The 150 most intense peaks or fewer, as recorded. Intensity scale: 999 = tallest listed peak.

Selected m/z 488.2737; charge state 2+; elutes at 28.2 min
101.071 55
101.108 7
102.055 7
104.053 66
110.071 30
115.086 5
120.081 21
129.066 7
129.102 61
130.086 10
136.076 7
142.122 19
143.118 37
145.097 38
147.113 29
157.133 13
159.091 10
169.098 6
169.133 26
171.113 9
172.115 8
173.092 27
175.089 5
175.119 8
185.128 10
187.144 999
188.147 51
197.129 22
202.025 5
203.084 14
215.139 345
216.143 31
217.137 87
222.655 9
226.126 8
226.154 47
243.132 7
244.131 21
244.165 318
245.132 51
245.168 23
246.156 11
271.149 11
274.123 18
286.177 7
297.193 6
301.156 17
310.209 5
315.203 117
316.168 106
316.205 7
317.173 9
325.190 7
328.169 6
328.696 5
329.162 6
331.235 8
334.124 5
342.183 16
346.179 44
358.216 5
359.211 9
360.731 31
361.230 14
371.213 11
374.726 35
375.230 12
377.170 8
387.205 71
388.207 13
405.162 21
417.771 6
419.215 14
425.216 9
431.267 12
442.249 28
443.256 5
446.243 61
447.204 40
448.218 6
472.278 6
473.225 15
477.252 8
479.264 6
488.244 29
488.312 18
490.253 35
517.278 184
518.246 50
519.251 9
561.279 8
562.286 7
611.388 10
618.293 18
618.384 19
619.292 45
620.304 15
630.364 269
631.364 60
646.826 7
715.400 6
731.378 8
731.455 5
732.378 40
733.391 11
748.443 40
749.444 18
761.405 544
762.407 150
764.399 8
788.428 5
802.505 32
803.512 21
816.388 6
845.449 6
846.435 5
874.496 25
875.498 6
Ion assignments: {"147.113": "y1+ +K", "244.165": "y2+ +P", "315.203": "y3+ +A", "446.243": "y4+ +M", "517.278": "y5+ +A", "630.364": "y6+ +L", "761.405": "y7+ +M", "874.496": "y8+ +L", "215.139": "b2+ +TL", "346.179": "b3+ +M", "732.378": "b7+", "129.102": "y1-H2O+", "130.086": "y1-NH3+", "226.154": "y2-H2O+", "297.193": "y3-H2O+", "197.129": "b2-H2O+", "328.169": "b3-H2O+", "187.144": "a2+", "479.264": "p-H2O++", "157.133": "internal LA-CO", "169.098": "internal AP", "175.089": "internal AM-CO", "185.128": "internal LA", "203.084": "internal AM", "217.137": "internal LM-CO", "245.132": "internal LM", "274.123": "internal AMA", "316.168": "internal MLA", "358.216": "internal LML", "387.205": "internal LAMA", "101.108": "K immonium", "104.053": "M immonium", "188.147": "a2+ M+1", "216.143": "b2+ M+1", "245.168": "y2+ M+1", "316.205": "y3+ M+1", "317.173": "internal MLA M+1", "388.207": "internal LAMA M+1", "631.364": "y6+ M+1", "762.407": "y7+ M+1", "875.498": "y8+ M+1"}
Best match: TLMLAMAPK
P(correct): 0.99
Formula: C43H78N10O11S2
Calculated mass: 974.5293 Da
Precursor mass error: +3.6 ppm
Explained intensity: 77%
Bond coverage: 8 of 8
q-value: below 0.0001
Protein match: Meso-diaminopimelate D-dehydrogenase (Amuc_0581, B2UPE1)
Location: 125-133
Organism: Akkermansia muciniphila
Measured neutral mass: 974.533 Da
Order taken from the database: none

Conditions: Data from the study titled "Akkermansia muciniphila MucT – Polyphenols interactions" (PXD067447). Sample species: Akkermansia muciniphila ATCC BAA-835. Sample conditions: strain: MucT (ATCC BAA-835); material: cells; medium: basal medium; treatment: vehicle control; time: 21 h. The protease here was trypsin. The instrument was Orbitrap Exploris 480, and the fragmentation method was HCD.